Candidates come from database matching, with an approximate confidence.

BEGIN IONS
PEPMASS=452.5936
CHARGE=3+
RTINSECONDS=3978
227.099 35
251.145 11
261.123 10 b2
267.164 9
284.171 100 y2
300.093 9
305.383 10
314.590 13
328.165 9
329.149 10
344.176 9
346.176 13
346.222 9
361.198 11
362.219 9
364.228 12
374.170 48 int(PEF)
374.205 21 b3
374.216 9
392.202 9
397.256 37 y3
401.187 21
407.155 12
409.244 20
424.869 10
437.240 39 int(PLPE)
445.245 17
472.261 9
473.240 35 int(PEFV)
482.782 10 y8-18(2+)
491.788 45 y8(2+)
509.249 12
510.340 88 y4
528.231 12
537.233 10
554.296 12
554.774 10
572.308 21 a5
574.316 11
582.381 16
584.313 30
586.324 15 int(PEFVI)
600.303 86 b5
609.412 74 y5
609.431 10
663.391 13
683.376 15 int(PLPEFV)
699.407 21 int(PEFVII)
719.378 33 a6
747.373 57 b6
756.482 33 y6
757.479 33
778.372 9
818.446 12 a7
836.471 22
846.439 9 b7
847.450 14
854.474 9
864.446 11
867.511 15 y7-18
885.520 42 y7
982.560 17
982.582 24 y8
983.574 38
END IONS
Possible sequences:
1. YPLPEFVIIHK | very likely, 95%
Modifications: none
Monoisotopic mass: 1354.7649 Da
Precursor error: -4.4 ppm
Matched intensity: 61%
Cleavages seen: 8 of 10
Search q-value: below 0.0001
Measured neutral mass: 1354.759 Da

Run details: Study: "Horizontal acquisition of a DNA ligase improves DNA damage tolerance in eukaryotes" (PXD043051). Biological source: Adineta vaga. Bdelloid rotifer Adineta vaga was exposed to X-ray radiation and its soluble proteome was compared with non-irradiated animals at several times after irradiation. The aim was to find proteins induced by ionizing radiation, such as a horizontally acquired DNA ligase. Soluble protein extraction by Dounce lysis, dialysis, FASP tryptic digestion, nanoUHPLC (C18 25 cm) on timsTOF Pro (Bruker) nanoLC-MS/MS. Sample details: material: whole animal soluble protein extract. Digestion of the proteins employed trypsin. Measured on timsTOF Pro.